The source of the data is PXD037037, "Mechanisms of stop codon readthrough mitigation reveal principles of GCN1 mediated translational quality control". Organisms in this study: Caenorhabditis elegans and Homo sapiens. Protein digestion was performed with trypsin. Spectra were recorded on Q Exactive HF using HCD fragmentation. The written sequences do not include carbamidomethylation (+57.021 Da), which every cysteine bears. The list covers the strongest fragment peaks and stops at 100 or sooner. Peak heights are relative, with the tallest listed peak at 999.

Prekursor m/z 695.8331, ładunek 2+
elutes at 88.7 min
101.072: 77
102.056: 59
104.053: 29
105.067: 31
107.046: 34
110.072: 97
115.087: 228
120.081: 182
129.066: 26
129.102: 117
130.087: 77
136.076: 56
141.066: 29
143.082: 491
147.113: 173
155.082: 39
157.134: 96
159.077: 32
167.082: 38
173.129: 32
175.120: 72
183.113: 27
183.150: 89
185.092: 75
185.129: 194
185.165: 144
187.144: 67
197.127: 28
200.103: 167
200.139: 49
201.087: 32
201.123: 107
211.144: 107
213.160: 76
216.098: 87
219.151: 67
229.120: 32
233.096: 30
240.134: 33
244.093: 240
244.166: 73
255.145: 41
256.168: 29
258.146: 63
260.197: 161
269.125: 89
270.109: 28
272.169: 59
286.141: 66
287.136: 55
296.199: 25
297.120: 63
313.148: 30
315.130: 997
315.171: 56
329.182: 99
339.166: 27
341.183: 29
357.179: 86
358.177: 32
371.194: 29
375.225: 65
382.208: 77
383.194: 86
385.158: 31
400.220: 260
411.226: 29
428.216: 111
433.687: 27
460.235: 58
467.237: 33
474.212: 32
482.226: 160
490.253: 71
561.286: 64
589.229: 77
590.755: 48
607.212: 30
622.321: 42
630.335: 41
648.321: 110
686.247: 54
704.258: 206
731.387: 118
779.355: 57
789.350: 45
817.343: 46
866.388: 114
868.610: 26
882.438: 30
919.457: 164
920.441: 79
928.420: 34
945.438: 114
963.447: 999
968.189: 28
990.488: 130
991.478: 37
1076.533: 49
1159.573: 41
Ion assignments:
| m/z | ion |
|---|---|
| 147.113 | y1 |
| 260.197 | y2 |
| 375.225 | y3 |
| 490.253 | y4 |
| 561.286 | y5 |
| 648.321 | y6 |
| 779.355 | y7 |
| 866.388 | y8 |
| 963.447 | y9 |
| 482.226 | y9++ |
| 1076.533 | y10 |
| 143.082 | b2 |
| 200.103 | b3 |
| 315.130 | b4 |
| 428.216 | b5 |
| 129.102 | y1-H2O |
| 130.087 | y1-NH3 |
| 945.438 | y9-H2O |
| 297.120 | b4-H2O |
| 115.087 | a2 |
| 287.136 | a4 |
| 400.220 | a5 |
| 101.072 | int AG-CO |
| 129.066 | int AG |
| 141.066 | int SA-H2O |
| 159.077 | int SA |
| 167.082 | int PS-H2O |
| 183.150 | int IP-CO |
| 185.092 | int PS |
| 201.123 | int DI-CO |
| 211.144 | int IP |
| 229.120 | int DI |
| 244.093 | int AGD |
| 286.141 | int GDI |
| 357.179 | int AGDI |
| 383.194 | int GDIP |
| 589.229 | int PSMSAD |
| 104.053 | imm(M) |
Candidates:
- AAGDIPSMSADDLK | almost certain, 99%
Formula: C57H95N15O23S | Theoretical neutral mass: 1389.6446 Da | Explained intensity: 61% | Bond coverage: 12 of 13 | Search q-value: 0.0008 | Observed mass: 1389.652 Da | Termini: one end was not made by the enzyme